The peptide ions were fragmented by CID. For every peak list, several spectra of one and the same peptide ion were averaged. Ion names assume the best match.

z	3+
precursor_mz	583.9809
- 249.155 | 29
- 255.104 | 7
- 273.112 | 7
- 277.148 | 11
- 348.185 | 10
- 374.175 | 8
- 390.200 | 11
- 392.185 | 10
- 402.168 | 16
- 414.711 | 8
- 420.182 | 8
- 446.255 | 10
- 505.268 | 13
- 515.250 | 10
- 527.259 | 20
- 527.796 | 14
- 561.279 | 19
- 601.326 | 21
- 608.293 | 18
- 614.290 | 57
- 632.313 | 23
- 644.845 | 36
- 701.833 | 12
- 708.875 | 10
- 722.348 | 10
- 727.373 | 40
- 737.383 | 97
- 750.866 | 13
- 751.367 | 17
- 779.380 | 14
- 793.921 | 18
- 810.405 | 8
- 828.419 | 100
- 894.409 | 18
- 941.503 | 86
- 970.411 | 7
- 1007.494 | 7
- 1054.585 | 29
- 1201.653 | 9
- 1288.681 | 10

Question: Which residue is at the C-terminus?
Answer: That is arginine (R).

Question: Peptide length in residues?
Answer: It has 15 residues.

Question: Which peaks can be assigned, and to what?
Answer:
  390.200 y3 +TNR
  527.259 y4 +H
  614.290 y5 +S
  727.373 y6 +L
  828.419 y7 +T
  414.711 y7^2+
  941.503 y8 +I
  1054.585 y9 +I
  527.796 y9^2+
  1201.653 y10 +F
  601.326 y10^2+
  1288.681 y11 +S
  644.845 y11^2+
  708.875 y12^2+ +Q
  737.383 y13^2+ +G
  793.921 y14^2+ +I
  277.148 b2 +YI
  810.405 y7-18
  249.155 a2
  255.104 GQS-18 internal
  273.112 GQS internal
  348.185 SFI internal
  420.182 GQSF internal

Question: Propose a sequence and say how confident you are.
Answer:
#1 YIGQSFIITLSHTNR (0.99)

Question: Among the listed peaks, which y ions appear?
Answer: y3, y4, y5, y6, y7, y8, y9, y10, y11, y12, y13 and y14.

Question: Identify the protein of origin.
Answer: NAD(P)H-quinone oxidoreductase subunit I, chloroplastic (ndhI, P46722), residues 21 to 35.